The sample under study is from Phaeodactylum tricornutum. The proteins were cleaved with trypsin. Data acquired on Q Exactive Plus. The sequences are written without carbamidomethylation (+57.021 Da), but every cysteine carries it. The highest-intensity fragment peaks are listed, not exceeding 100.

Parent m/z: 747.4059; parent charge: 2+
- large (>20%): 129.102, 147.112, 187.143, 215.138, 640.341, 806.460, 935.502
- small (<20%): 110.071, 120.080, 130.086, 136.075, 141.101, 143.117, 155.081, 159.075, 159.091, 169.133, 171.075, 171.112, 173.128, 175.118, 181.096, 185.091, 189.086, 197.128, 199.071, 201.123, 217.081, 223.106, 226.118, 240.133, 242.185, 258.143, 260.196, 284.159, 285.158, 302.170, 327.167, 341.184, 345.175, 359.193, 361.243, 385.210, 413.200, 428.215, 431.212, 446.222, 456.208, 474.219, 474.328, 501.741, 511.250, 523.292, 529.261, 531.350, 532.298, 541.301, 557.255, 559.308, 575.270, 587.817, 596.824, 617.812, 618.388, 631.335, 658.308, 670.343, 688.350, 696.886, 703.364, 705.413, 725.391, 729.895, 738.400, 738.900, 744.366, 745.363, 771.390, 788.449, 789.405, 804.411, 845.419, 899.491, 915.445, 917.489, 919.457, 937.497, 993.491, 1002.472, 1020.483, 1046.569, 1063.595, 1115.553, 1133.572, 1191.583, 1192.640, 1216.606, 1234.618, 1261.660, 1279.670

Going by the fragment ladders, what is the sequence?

The 2+ precursor ion, m/z 747.4059, has neutral mass 1492.797 Da.

Reading from the C-terminal end, the y series starts at water plus a proton (19.018):
y1 147.112: +128.094 = K
y2 260.196: +113.084 = L/I
y3 361.243: +101.047 = T
y4 474.328: +113.085 = L/I
y5 531.350: +57.022 = G
y6 618.388: +87.038 = S
y7 705.413: +87.025 = S
y8 806.460: +101.047 = T
y9 935.502: +129.042 = E
y10 1063.595: +128.093 = K
y11 1192.640: +129.045 = E
y12 1279.670: +87.030 = S
Delta (MH+ - last y): 214.13 = maybe L/I + T; order not shown

b series from the N-terminal end, starting value H+ (1.007):
b2 215.138: +214.131 = maybe L/I + T; order not shown
b3 302.170: +87.032 = S
b4 431.212: +129.042 = E
b5 559.308: +128.096 = K
b6 688.350: +129.042 = E
b7 789.405: +101.055 = T
b ion 1020.483: +231.078 = maybe A + C(+57.02); order not shown
b ion 1133.572: +113.089 = L/I
b ion 1234.618: +101.046 = T
The gap from the last b ion to the whole peptide (MH+, less water) is 241.18, which corresponds to maybe K + L/I; order not shown

Sequence with mass gaps: (214.131 Da)SEKETSSGLTLK. L is written for L/I.

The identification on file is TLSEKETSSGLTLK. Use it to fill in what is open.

- TL: calculated 214.132, observed 214.131
The whole peptide comes to 1492.798 Da, against 1492.797 measured.

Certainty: 99%
Fragment assignments:
* 187.143 = a(2)
* 129.102 = y(1)-18
* 215.138 = b(2)
* 147.112 = y(1)
* 935.502 = y(9)
* 806.460 = y(8)
* 640.341 = y(12)^2
* 260.196 = y(2)
* 1063.595 = y(10)
* 1279.670 = y(12)
* 361.243 = y(3)
* 240.133 = internal EK-18
* 130.086 = y(1)-17
* 705.413 = y(7)
* 532.298 = y(10)^2
* 284.159 = b(3)-18
* 302.170 = b(3)
* 688.350 = b(6)
* 917.489 = y(9)-18
* 738.900 = parent-17^2
* 1020.483 = b(10)
* 217.081 = internal SE
* 1192.640 = y(11)
* 474.219 = internal SEKE
* 738.400 = parent-18^2
* 531.350 = y(5)
* 143.117 = internal GL-28
* 618.388 = y(6)
* 413.200 = b(4)-18
* 345.175 = internal SEK
* 1002.472 = b(10)-18
* 1216.606 = b(12)-18
* 258.143 = internal EK
* 631.335 = y(12)-18^2
* 431.212 = b(4)
* 696.886 = y(13)^2
* 189.086 = internal TS
* 670.343 = b(6)-18
* 242.185 = y(2)-18
* 1133.572 = b(11)
* 446.222 = internal KETS
* 1115.553 = b(11)-18
* 596.824 = y(11)^2
* 201.123 = internal LS
* 789.405 = b(7)
* 327.167 = internal SEK-18
* 587.817 = y(11)-18^2
* 501.741 = b(10)-18^2
* 171.112 = internal GL
* 523.292 = y(10)-18^2
* 559.308 = b(5)
* 1261.660 = y(12)-18
* 199.071 = internal SE-18
* 359.193 = internal KET
* 171.075 = internal TS-18
* 788.449 = y(8)-18
* 1046.569 = y(10)-17
* 197.128 = b(2)-18
* 771.390 = b(7)-18
* 173.128 = internal LS-28
* 541.301 = b(5)-18
* 474.328 = y(4)
* 1234.618 = b(12)
* 341.184 = internal KET-18
* 617.812 = b(12)^2